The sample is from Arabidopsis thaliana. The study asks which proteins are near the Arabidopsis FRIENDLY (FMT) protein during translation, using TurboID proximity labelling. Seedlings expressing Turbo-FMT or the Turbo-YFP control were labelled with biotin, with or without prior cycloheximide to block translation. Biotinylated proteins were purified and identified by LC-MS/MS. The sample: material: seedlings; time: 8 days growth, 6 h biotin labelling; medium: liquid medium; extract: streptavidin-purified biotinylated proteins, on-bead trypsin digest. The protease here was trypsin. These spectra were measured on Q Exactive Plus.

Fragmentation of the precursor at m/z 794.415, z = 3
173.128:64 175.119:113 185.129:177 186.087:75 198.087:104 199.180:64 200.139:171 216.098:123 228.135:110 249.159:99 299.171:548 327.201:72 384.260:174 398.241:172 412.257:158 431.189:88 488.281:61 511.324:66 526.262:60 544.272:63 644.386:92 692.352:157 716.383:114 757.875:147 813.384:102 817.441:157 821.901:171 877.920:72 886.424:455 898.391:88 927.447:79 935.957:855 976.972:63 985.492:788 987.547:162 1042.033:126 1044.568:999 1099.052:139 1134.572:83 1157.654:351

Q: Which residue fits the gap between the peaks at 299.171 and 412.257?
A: The gap amounts to 113.086; the matching residue is leucine or isoleucine (L/I) at residue mass 113.084.

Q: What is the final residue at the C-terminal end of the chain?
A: R = arginine.

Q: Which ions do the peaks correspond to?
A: {"y1": 175.119, "y5": 644.386, "y13(2+)": 692.352, "y14(2+)": 757.875, "y15(2+)": 821.901, "y16(2+)": 886.424, "y17(2+)": 935.957, "y18(2+)": 985.492, "y19(2+)": 1042.033, "y20(2+)": 1099.052, "y21(2+)": 1134.572, "b2": 185.129, "b3": 299.171, "b4": 412.257, "b5": 511.324, "y15-NH3(2+)": 813.384, "y18-NH3(2+)": 976.972, "a4": 384.260, "int. AN": 186.087, "int. NI-CO": 200.139, "int. NI": 228.135, "int. NIV": 327.201, "int. ANIV": 398.241}

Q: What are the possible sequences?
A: IANIVVEQMGGPVENADEALRR (near certain)

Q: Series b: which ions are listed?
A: b2, b3, b4 and b5.

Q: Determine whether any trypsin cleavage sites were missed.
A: n = 1; after R21.

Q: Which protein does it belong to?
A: non-specific serine/threonine protein kinase (AT9943_LOCUS18925, A0A7G2F6V9), residues 516 to 537 (other genes whose proteins hold it: 5).